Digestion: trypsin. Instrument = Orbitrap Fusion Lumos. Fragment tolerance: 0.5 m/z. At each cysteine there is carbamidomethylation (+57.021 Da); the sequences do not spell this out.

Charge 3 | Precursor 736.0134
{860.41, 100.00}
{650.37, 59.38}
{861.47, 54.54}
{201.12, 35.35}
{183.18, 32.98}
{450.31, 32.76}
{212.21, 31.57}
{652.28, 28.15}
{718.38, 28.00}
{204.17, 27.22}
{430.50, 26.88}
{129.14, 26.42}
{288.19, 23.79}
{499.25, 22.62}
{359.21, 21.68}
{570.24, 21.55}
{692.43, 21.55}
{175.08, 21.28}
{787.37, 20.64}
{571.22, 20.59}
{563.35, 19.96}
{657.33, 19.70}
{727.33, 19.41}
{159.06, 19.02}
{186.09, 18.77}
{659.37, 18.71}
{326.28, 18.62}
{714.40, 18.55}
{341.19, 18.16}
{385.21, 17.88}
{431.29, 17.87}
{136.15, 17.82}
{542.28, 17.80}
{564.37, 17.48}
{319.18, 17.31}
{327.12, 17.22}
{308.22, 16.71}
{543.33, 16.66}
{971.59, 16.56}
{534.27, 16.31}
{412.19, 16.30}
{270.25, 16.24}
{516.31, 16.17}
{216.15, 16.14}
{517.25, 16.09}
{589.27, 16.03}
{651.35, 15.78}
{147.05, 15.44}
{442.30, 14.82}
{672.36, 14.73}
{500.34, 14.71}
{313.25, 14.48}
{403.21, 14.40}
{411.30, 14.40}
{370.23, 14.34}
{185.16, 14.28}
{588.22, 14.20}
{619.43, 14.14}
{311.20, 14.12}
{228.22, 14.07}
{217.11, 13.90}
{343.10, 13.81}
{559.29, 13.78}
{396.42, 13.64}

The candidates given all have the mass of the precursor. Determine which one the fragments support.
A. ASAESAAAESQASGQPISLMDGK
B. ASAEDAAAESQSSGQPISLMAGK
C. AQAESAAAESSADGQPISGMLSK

Final answer: A, ASAESAAAESQASGQPISLMDGK. Matched fragment ions of the b and y series: 13 for A, 6 for B and 3 for C.

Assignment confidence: 0.99
Explained peaks: 147.05 y1, 204.17 y2, 319.18 y3, 450.31 y4, 563.35 y5, 650.37 y6, 860.41 y8, 159.06 b2, 359.21 b4, 588.22 b7, 659.37 b8, 129.14 y1-H2O, 212.21 b3-H2O, 341.19 b4-H2O, 499.25 b6-H2O, 651.35 y6 isotope, 861.47 y8 isotope